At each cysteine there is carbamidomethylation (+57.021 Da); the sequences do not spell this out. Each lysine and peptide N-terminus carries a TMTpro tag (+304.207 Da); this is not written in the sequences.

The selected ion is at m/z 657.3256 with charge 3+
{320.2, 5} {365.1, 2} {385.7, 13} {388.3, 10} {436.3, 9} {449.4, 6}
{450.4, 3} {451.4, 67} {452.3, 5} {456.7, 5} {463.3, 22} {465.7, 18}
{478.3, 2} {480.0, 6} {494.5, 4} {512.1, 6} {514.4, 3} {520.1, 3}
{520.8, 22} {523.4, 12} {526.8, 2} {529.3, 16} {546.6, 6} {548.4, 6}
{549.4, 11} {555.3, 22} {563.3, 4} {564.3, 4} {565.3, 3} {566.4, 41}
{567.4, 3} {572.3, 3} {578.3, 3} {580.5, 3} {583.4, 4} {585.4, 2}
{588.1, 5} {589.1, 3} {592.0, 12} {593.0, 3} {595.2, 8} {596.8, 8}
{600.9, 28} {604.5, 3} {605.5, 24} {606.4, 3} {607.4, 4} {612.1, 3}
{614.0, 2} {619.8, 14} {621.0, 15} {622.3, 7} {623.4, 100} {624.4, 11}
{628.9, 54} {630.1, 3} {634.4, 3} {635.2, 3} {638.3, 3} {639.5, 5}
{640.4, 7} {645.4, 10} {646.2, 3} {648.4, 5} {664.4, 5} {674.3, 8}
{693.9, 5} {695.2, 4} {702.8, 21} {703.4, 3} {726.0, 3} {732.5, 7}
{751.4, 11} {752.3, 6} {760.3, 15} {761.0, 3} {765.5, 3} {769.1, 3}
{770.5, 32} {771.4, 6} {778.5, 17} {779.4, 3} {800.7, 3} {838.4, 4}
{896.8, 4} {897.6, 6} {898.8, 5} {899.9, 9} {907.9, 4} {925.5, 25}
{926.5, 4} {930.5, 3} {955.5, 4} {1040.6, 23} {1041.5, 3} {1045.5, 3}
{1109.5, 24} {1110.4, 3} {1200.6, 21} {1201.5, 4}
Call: MLDNFDCFGDK (99%)
Modifications: only the fixed ones
Molecular formula: C74[13C]14H134N16[15N]4O26S2
Theoretical neutral mass: 1968.9571 Da
Precursor mass error: -1.1 ppm
Source protein: Condensin complex subunit 1 (NCAPD2, Q15021)
Protein positions: 1243-1253
Organism: Homo sapiens
Observed mass: 1968.955 Da
Stretches of unproven order: none
Interpreted peaks: y(4)^2 385.7; b(1) 436.3; y(1) 451.4; y(1) isotope 452.3; b(5)^2 463.3; y(5)^2 465.7; b(6)^2 520.8; y(6)^2 523.4; b(2) 549.4; y(2) 566.4; y(2) isotope 567.4; b(7)-18^2 592.0; y(7)^2 596.8; b(7)^2 600.9; y(3)-18 605.5; y(3) 623.4; y(3) isotope 624.4; b(3) 664.4; b(9)^2 or y(9)-17^2 702.8; b(10)-18^2 751.4; b(10)^2 760.3; y(4) 770.5; y(4) isotope 771.4; b(4) 778.5; b(4) isotope 779.4; b(5) 925.5; b(5) isotope 926.5; y(5) 930.5; b(6) 1040.6; b(6) isotope 1041.5; y(6) 1045.5; b(7) 1200.6; b(7) isotope 1201.5

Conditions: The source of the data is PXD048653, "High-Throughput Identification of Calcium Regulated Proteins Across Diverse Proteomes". This sample is of Homo sapiens origin. Recorded for this sample: strain: HEK293T; material: cell lysate, soluble fraction after heating; treatment: thermal gradient 42-62 °C (PISA); fraction: 3. The protease here was trypsin. The peptide ions were fragmented by CID; the mass spectrometer was Orbitrap Eclipse. Expect fragment mass errors of up to 0.5 m/z.